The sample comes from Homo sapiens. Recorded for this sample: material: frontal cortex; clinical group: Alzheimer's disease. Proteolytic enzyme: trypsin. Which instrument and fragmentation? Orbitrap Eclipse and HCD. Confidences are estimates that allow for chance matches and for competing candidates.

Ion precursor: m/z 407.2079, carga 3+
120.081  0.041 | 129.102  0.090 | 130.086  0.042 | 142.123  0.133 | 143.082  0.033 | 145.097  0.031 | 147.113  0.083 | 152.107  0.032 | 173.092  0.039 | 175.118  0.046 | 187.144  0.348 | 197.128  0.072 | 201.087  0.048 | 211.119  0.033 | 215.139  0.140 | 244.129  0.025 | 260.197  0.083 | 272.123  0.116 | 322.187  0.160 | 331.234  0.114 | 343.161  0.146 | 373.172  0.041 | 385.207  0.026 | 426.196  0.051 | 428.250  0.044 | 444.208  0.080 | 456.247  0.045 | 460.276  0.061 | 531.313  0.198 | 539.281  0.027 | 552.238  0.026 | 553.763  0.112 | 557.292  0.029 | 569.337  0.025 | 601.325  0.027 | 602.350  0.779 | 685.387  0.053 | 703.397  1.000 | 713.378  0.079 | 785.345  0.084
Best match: LARPTEDDFR
Confidence: 0.90
Explained intensity: 8%
Bonds covered: 4 of 9
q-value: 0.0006
Species: Homo sapiens
Order taken from the database: A2-E6
Peak identities:
- y(1), 175.118
- y(2), 322.187
- y(4), 552.238
- y(9)++, 553.763
- immonium F, 120.081